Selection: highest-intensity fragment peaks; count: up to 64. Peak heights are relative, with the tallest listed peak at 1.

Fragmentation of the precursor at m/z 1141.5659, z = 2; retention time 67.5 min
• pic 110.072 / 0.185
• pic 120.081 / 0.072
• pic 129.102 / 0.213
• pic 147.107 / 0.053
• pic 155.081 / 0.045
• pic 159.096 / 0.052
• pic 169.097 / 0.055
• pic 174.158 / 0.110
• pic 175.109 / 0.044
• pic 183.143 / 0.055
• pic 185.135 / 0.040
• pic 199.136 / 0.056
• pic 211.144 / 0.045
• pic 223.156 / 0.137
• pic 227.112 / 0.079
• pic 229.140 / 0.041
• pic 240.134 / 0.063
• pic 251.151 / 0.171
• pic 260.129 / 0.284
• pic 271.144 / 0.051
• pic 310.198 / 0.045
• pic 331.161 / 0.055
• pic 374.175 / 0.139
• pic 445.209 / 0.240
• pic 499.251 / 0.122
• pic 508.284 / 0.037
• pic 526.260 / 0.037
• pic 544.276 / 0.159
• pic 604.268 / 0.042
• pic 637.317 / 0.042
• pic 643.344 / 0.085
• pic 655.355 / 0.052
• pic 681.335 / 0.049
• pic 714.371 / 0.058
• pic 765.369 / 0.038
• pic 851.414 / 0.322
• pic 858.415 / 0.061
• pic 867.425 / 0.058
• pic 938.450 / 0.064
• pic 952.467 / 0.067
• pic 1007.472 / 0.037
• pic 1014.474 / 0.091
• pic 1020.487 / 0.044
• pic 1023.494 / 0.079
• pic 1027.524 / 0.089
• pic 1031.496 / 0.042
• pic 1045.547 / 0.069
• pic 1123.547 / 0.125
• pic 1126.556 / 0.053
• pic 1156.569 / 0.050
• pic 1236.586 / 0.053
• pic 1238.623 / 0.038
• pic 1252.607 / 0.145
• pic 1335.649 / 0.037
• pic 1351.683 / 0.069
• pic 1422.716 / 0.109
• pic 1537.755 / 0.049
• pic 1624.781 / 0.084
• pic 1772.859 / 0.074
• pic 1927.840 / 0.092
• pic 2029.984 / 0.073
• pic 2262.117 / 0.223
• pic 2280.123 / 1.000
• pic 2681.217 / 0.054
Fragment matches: y_4 at 526.26, y_7 +PLD at 851.41, y_8 +Y at 1014.47, b_3 +(+26)-EAF at 374.18, b_4 +A at 445.21, b_5 +V at 544.28, b_6 +V at 643.34, b_7 +A at 714.37, b_10 +ANQ at 1027.52, y_1-H2O at 129.10, immonium F at 120.08
Top hit: (+26)-EAFAVVAANQQLYPLDYDTK
ID confidence: 0.40
Next best: none of these - 0.60

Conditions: Peptides were generated by digestion with trypsin.